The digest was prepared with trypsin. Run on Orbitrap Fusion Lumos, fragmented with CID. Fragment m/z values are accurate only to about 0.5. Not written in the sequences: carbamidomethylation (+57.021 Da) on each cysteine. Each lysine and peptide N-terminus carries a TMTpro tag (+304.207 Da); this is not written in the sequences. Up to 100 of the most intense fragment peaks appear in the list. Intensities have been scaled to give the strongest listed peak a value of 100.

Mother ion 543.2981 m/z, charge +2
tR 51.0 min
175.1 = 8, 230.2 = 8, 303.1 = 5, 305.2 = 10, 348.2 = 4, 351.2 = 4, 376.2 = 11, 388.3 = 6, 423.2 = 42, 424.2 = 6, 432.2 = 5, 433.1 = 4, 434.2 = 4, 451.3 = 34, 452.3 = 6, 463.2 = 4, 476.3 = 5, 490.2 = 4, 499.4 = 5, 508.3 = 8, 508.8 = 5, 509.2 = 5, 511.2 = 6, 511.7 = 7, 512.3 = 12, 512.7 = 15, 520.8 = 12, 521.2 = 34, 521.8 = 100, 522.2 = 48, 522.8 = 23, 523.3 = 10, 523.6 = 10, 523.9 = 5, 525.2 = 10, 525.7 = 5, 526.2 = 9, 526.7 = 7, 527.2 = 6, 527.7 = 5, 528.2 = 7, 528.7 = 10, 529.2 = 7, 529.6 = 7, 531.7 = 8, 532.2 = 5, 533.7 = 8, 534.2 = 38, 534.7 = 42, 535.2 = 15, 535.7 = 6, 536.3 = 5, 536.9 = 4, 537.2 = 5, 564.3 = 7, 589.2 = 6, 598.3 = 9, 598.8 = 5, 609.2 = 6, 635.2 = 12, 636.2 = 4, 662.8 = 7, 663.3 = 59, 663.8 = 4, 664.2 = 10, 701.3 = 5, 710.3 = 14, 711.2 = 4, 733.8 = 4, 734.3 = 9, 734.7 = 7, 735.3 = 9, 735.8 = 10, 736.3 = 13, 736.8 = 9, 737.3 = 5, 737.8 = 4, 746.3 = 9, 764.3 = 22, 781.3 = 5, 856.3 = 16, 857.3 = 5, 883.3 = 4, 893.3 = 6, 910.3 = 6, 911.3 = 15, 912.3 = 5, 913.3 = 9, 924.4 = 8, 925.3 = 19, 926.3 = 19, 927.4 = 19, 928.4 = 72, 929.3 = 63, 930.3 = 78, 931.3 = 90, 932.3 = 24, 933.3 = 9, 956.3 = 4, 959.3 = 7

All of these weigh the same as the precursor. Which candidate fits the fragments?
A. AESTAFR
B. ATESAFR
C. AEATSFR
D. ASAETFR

Option D: ASAETFR. b and y ion matches: 5 for A, 7 for B, 5 for C and 9 for D.

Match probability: 0.95
Marked peaks: 175.1 [y1], 423.2 [y3], 710.3 [y6], 376.2 [b1], 463.2 [b2], 663.3 [b4], 764.3 [b5], 911.3 [b6], 746.3 [b5-H2O], 893.3 [b6-H2O], 348.2 [a1], 736.3 [a5], 424.2 [y3 13C], 711.2 [y6 13C], 912.3 [b6 13C]